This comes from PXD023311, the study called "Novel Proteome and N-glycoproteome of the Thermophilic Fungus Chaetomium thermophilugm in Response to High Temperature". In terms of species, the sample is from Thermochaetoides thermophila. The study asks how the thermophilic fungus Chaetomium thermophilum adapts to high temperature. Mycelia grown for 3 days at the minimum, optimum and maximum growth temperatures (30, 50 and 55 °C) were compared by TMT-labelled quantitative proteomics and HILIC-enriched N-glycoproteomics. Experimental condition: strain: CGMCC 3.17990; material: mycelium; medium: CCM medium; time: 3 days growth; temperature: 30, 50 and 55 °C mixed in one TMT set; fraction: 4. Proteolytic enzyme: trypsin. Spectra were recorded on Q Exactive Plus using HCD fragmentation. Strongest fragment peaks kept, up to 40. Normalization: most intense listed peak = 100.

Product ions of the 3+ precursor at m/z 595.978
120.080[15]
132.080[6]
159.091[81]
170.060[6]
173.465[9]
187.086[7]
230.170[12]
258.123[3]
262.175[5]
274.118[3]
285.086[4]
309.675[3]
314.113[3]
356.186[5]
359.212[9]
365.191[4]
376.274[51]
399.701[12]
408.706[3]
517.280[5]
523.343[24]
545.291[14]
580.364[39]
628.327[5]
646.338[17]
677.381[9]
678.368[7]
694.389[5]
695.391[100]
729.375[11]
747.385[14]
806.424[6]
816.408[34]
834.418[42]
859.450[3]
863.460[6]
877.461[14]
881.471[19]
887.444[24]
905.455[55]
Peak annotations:
376.274	y1
523.343	y2
262.175	y2²⁺
580.364	y3
695.391	y4
881.471	y5
359.212	b1
545.291	b2
646.338	b3
747.385	b4
834.418	b5
905.455	b6
677.381	y4-H2O
678.368	y4-NH3
628.327	b3-H2O
729.375	b4-H2O
816.408	b5-H2O
887.444	b6-H2O
806.424	a5
877.461	a6
258.123	int(AW)
120.080	immonium F
159.091	immonium W
230.170	whole tag
Top hit: [TMT6plex]-EWTTSAWN[Deamidated]GFK[TMT6plex], firm, 99%
Modified residues: a TMT 6/10/11-plex tag on the N-terminus, deamidation on N8 and a TMT 6/10/11-plex tag on K11; Monoisotopic mass: 1784.9139 Da; Intensity explained: 88%; Cleavages seen: 10 of 10; Protein: 2-oxoglutarate dehydrogenase, mitochondrial (CTHT_0001270, G0RZ09); Protein positions: 596-606; Neutral mass: 1784.912 Da